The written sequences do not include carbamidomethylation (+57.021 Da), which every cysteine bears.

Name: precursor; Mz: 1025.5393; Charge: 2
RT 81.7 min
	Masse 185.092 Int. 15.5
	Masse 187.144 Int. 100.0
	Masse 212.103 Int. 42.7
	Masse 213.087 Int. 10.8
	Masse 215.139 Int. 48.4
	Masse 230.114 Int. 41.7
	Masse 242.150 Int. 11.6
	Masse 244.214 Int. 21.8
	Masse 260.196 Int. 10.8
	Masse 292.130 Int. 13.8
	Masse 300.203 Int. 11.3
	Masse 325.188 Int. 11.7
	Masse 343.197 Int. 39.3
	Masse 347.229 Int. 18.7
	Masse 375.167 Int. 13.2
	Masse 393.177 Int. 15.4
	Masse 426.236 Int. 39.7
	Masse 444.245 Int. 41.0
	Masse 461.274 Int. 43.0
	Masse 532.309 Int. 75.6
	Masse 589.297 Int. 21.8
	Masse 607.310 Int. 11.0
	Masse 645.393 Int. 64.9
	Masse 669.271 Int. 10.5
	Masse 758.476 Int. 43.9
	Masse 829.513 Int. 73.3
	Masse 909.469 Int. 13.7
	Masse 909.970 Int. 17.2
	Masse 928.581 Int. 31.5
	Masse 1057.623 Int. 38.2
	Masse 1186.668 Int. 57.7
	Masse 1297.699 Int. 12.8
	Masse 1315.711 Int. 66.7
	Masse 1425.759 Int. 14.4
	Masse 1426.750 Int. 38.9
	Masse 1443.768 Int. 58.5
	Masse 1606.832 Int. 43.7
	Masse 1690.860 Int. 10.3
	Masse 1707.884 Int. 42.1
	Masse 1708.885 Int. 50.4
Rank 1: TLQTYQEEEVALLANSLK
How sure: 99%
Other candidates: -
Modifications: none; Elemental formula: C90H148N22O32; Explained intensity: 95%; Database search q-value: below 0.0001; Precursor neutral mass: 2049.064 Da
Identified fragments:
ion	m/z
a2	187.14
internal QT-H2O	212.10
b2	215.14
internal QT	230.11
internal LQ	242.15
y2	260.20
internal YQ	292.13
b3-H2O	325.19
b3	343.20
y3	347.23
internal QTY-H2O	375.17
internal QTY	393.18
b4-H2O	426.24
b4	444.25
y4	461.27
y5	532.31
b5-H2O	589.30
b5	607.31
y6	645.39
y7	758.48
y8	829.51
y16-H2O^2	909.47
y16-H2O^2 13C	909.97
y9	928.58
y10	1057.62
y11	1186.67
y12-H2O	1297.70
y12	1315.71
y13-H2O	1425.76
y13-NH3	1426.75
y13	1443.77
y14	1606.83
y15-NH3	1690.86
y15	1707.88
y15 13C	1708.89

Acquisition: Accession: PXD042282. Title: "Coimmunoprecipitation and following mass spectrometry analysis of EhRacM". The sample material stems from Entamoeba histolytica HM-1:IMSS. Proteolysis: trypsin. Acquisition instrument: Orbitrap Fusion Lumos.